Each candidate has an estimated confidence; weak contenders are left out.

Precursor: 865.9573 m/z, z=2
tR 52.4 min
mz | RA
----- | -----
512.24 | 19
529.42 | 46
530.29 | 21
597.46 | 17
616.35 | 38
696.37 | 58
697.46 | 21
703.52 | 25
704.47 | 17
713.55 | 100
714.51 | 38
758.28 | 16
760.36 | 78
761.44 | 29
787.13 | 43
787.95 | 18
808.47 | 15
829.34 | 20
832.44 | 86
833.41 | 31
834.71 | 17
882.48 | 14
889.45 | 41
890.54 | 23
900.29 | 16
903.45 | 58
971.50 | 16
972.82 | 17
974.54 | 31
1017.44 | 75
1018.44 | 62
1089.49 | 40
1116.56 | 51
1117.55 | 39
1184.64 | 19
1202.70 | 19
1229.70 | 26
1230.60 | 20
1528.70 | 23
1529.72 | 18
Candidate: GTFPVLVQEGSSPASVR (99%)
Modified residues: none; Elemental formula: C76H123N21O25; Monoisotopic mass: 1729.8999 Da; Precursor error: +0.1 ppm; Share of listed intensity explained: 60%; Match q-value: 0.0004; From protein: Uncharacterized protein (TCDM_07998, V5B8V4); Location: 120-136; Species: Trypanosoma cruzi; Precursor neutral mass: 1729.900 Da; Order not fixed by the main ion series: G1-T2, P4-V5, P13-R17
Identified fragments: y5-NH3 at 512.24, y5 at 529.42, y5 isotope at 530.29, b6-H2O at 597.46, y6 at 616.35, b7-H2O at 696.37, b7-H2O isotope at 697.46, y7 at 703.52, y14 2+ at 713.55, y8 at 760.36, y8 isotope at 761.44, y15 2+ at 787.13, y9 at 889.45, y9 isotope at 890.54, b9 at 971.50, y10 at 1017.44, y11 at 1116.56, y11 isotope at 1117.55, b12-H2O at 1184.64, b12 at 1202.70, y12 at 1229.70, y12 isotope at 1230.60

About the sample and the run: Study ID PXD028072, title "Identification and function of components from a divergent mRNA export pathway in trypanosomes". Derived from Trypanosoma cruzi Dm28c. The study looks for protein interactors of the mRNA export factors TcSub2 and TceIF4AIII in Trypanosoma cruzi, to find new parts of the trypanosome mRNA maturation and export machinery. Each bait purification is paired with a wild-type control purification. Sample details: strain: Dm28c; genotype: wild type. Protein cleavage by trypsin. MS/MS acquired on LTQ Orbitrap XL ETD. Fragments were measured at unit resolution, so match them within 0.5 m/z.